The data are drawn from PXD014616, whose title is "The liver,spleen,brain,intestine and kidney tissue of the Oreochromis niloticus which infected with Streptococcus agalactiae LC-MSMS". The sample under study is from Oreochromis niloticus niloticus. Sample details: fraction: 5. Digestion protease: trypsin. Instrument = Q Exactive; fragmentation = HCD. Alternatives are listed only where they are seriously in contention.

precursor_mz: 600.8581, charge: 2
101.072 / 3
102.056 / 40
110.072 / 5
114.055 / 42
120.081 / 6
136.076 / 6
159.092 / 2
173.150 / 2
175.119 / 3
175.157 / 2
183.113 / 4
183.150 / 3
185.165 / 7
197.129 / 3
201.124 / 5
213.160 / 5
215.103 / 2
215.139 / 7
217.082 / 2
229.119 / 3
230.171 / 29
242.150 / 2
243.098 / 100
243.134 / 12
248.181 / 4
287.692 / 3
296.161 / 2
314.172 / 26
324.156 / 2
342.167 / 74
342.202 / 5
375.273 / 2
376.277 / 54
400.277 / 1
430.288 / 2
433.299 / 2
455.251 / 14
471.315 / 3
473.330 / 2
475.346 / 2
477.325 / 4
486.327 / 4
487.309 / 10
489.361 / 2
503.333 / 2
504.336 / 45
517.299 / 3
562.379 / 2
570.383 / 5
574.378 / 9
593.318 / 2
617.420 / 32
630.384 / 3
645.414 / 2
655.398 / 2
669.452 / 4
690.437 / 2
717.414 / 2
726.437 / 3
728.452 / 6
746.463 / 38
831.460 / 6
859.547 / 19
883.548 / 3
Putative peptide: (ac)-AEVIELQK(tmt) (high)
PTMs: acetylation on the N-terminus and a TMT 6/10/11-plex tag on K8 | Monoisotopic mass: 1199.6964 Da | Mass error: +4.3 ppm | Explained intensity: 84% | From protein: SAP domain-containing ribonucleoprotein (sarnp, I3KI63) | Precursor neutral mass: 1199.702 Da | Stretches of unproven order: none
Assigned peaks: y1 +K(tmt) 376.277, y2 +Q 504.336, y3 +L 617.420, y4 +E 746.463, y5 +I 859.547, b1 +(ac)-A 114.055, b2 +E 243.098, b3 +V 342.167, b4 +I 455.251, y2-H2O 486.327, y2-NH3 487.309, y4-H2O 728.452, b3-H2O 324.156, a2 215.103, a3 314.172, VI-CO internal 185.165, EV-CO internal 201.124, VI internal 213.160, IE-CO internal 215.139, EV internal 229.119, LQ internal 242.150, IE internal 243.134, EVI internal 342.202, Imm-Q 101.072, Imm-E 102.056, cleaved tag 230.171